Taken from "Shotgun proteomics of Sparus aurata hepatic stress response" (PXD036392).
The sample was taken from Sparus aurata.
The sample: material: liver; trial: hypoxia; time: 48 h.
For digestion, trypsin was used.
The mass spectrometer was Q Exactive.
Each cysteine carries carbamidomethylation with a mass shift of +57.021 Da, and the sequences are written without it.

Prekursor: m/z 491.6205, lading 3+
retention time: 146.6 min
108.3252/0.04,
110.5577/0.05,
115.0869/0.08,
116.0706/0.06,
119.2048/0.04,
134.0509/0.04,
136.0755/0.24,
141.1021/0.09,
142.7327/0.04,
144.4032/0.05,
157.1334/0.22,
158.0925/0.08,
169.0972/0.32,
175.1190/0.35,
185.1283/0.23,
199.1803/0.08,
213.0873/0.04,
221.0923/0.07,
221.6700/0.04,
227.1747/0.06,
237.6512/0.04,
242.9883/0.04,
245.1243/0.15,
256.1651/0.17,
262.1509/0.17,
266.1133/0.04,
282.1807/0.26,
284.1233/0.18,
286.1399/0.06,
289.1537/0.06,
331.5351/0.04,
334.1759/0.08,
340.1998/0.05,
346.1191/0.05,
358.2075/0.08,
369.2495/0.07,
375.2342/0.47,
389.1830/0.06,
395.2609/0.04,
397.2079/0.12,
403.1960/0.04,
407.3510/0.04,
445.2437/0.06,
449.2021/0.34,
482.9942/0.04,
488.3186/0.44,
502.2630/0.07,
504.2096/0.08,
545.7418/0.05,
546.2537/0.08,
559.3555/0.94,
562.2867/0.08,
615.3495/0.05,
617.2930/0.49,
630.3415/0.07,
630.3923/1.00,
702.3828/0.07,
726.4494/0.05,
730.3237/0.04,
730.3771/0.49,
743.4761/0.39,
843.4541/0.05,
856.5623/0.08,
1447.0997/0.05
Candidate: YGIDPAIIAAIISR (confidence 99%)
PTMs: none
Molecular formula: C68H113N17O19
Monoisotopic mass: 1471.8399 Da
Mass error: -0.1 ppm
Matched intensity: 84%
Stretches of unproven order: Y1-G2
Fragment ions:
| m/z | ion |
|---|---|
| 136.0755 | imm Y |
| 141.1021 | int PA-CO |
| 157.1334 | int AI-CO |
| 158.0925 | y1-NH3 |
| 169.0972 | int PA |
| 175.1190 | y1 |
| 185.1283 | int AI |
| 199.1803 | int II-CO |
| 213.0873 | int DP |
| 221.0923 | b2 |
| 227.1747 | int II |
| 245.1243 | y2-NH3 |
| 256.1651 | int IAA |
| 262.1509 | y2 |
| 282.1807 | int PAI |
| 284.1233 | int DPA |
| 286.1399 | int GID |
| 334.1759 | b3 |
| 358.2075 | y3-NH3 |
| 369.2495 | int AIIA |
| 375.2342 | y3 |
| 397.2079 | int IDPA |
| 449.2021 | b4 |
| 488.3186 | y4 |
| 546.2537 | b5 |
| 559.3555 | y5 |
| 617.2930 | b6 |
| 630.3923 | y6 |
| 702.3828 | a7 |
| 726.4494 | y7-NH3 |
| 730.3771 | b7 |
| 743.4761 | y7 |
| 843.4541 | b8 |
| 856.5623 | y8 |